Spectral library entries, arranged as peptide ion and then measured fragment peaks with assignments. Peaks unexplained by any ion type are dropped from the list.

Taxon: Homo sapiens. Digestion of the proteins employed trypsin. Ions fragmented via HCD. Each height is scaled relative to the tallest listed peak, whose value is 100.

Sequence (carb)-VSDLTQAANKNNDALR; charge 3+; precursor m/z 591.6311
175.1190	81	y1
212.1037	12	b2-H2O
230.1133	69	b2
288.2043	15	y2
359.2401	100	y3
415.7291	15	y7²⁺
440.2153	11	b4-H2O
474.2660	29	y4
544.2782	30	y15³⁺
571.2870	11	y5-NH3
588.3109	86	y5
599.3030	23	y11-NH3²⁺
649.8317	12	y12-NH3²⁺
650.3206	25	b12²⁺
685.3298	16	y6-NH3
702.3517	49	y6
830.4482	49	y7
Estimated confidence: 0.90

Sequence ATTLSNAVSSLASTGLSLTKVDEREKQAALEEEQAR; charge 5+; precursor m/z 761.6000
101.0716	24	Q immonium
102.0557	24	E immonium
143.1181	50	int(AV-CO)
145.0974	47	a2
155.0816	31	b2-H2O
158.0926	24	y1-NH3
159.0768	18	int(AS)
169.0973	24	int(VS-H2O)
171.1134	27	int(AV)
173.0926	42	b2
173.1287	61	int(LS-CO)
175.1196	53	y1
185.1287	14	int(LA)
186.0875	18	int(NA)
187.1074	20	int(VS)
187.1445	66	int(TL-CO)
197.1291	15	int(TL-H2O)
201.1235	47	int(LS)
202.0825	57	int(SN)
215.1393	39	int(TL)
256.1293	97	b3-H2O
258.1454	18	int(EK)
270.1451	38	int(SSL-H2O)
273.1194	62	int(SNA)
285.1575	14	int(NAV)
288.1555	19	int(SSL)
359.1923	22	int(SSLA)
369.2136	14	b4-H2O
372.1895	17	int(SNAV)
374.2150	21	y3
503.2592	29	y4
588.3076	14	b6
632.2995	29	y5
641.3266	18	b7-H2O
642.3196	17	b7-NH3
659.3366	27	b7
777.4131	23	y20³⁺
779.4065	16	y13²⁺
834.1064	30	y22³⁺
835.4216	19	y14-NH3²⁺
843.9258	100	y14²⁺
867.7825	35	y23³⁺
874.4246	27	y7
896.8000	56	y24³⁺
901.4380	29	y15²⁺
914.4690	15	b10-H2O
920.4815	70	y25³⁺
945.4668	21	y8
950.9740	33	y16²⁺
958.1860	18	y26³⁺
987.1896	22	y27³⁺
1015.0242	37	y17²⁺
1016.1910	45	y28³⁺
1016.5256	95	y28³⁺ iso1
1065.5470	60	y18²⁺
1122.0868	29	y19²⁺
1165.6062	67	y20²⁺
1250.6621	38	y22²⁺
1301.1794	16	y23²⁺
1344.7029	25	y24²⁺
1380.2133	14	y25²⁺
Estimated confidence: 0.99

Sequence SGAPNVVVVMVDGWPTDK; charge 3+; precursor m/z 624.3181
129.1027	5	y1-H2O
145.0615	13	b2
147.1138	3	y1
159.0922	15	W immonium
171.1502	3	int(VV-CO)
199.1078	3	int(PT)
199.1451	3	int(VV)
203.1225	17	int(VM-CO)
212.1037	18	int(PN)
215.1028	3	int(VD)
216.0982	9	b3
231.1170	5	int(VM)
262.1409	5	y2
311.1717	29	int(PNV)
314.1364	11	int(PTD)
330.1862	3	int(VVM)
345.1808	3	y3-H2O
359.1368	3	int(DGW)
410.2424	14	int(PNVV)
427.1957	8	b5
442.2288	16	y4-H2O
460.2413	100	y4
509.2424	4	b6-NH3
509.3107	11	int(PNVVV)
526.2628	27	b6
608.2993	18	b7-NH3
646.3240	9	y5
703.3421	41	y6
707.3766	9	b8-NH3
724.4028	33	b8
818.3698	64	y7
823.4685	20	b9
917.4357	42	y8
954.5096	3	b10
1048.4821	22	y9
1147.5409	11	y10
1246.6288	8	y11
Estimated confidence: 0.99